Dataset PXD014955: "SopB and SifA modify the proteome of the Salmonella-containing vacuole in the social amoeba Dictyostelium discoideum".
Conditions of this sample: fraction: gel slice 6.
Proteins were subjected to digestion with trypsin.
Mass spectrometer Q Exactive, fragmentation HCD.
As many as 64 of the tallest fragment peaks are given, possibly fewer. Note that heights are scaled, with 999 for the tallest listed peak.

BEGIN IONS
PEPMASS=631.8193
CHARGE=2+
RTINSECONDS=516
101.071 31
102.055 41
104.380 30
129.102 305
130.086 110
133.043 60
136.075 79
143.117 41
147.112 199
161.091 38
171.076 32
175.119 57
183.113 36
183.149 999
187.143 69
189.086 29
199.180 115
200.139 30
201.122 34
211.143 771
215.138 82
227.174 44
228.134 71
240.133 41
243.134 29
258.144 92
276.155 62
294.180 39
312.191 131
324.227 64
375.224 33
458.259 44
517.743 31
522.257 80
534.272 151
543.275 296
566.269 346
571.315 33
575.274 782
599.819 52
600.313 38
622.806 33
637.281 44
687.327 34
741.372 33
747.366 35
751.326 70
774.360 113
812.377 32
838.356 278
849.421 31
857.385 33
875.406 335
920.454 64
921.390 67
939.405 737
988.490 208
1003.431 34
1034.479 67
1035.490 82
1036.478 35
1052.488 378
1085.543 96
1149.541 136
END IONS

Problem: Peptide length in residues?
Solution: Number of residues: 11.

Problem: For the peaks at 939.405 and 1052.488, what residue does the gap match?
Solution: The gap equals 113.083 and corresponds to leucine or isoleucine (L/I), which has a residue mass of 113.084.

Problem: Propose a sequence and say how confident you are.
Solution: IPLTSNDM(ox)VEK (confident)

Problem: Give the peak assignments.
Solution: {"102.06": "immonium E", "129.10": "y1-H2O+", "130.09": "y1-NH3+", "147.11": "y1+", "161.09": "internal TS-CO", "171.08": "internal TS-H2O", "183.15": "a2+", "187.14": "internal LT-CO", "189.09": "internal TS", "211.14": "b2+", "215.14": "internal LT", "258.14": "y2-H2O+", "276.16": "y2+", "294.18": "internal PLT-H2O", "312.19": "internal PLT", "324.23": "b3+", "375.22": "y3+", "458.26": "y4-CH4SO+", "517.74": "y9-H2O++", "522.26": "y4+", "543.28": "y10-CH4SO++", "566.27": "y10-H2O++", "575.27": "y10++", "599.82": "precursor-CH4SO++", "622.81": "precursor-H2O++", "637.28": "y5+", "687.33": "y6-CH4SO+", "741.37": "b7+", "751.33": "y6+", "774.36": "y7-CH4SO+", "838.36": "y7+", "875.41": "y8-CH4SO+", "921.39": "y8-H2O+", "939.41": "y8+", "988.49": "y9-CH4SO+", "1034.48": "y9-H2O+", "1035.49": "y9-H2O+ iso1", "1052.49": "y9+", "1085.54": "y10-CH4SO+", "1149.54": "y10+"}

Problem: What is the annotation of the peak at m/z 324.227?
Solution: The m/z 324.227 peak is b3+, meaning the first 3 residues (IPL), charge 1+.

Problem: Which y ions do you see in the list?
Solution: y1, y2, y3, y4, y5, y6, y7, y8, y9 and y10.